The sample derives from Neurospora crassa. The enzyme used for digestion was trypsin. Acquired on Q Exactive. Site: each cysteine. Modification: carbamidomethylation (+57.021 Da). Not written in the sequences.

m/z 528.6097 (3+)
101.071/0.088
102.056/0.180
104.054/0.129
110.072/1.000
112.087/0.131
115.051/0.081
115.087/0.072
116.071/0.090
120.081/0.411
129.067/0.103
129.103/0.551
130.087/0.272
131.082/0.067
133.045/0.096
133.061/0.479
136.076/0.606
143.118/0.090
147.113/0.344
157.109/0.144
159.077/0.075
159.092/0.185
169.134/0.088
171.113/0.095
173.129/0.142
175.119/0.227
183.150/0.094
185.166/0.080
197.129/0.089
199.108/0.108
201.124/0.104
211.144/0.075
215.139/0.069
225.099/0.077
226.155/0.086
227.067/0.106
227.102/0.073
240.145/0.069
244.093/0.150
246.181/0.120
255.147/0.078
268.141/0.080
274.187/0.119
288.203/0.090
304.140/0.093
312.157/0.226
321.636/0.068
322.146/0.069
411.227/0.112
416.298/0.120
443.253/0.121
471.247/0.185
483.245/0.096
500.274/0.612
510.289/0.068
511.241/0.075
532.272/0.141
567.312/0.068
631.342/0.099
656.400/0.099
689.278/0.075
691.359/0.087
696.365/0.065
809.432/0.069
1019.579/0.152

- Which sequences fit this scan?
  DQPSHPLLEGTYVK [near certain]

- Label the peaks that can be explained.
  * 101.071 = immonium Q
* 102.056 = immonium E
* 110.072 = immonium H
* 129.103 = y1-H2O
* 130.087 = y1-NH3
* 136.076 = immonium Y
* 147.113 = y1
* 227.067 = b2-NH3
* 244.093 = b2
* 246.181 = y2
* 510.289 = y4
* 567.312 = y5
* 696.365 = y6
* 809.432 = y7
* 1019.579 = y9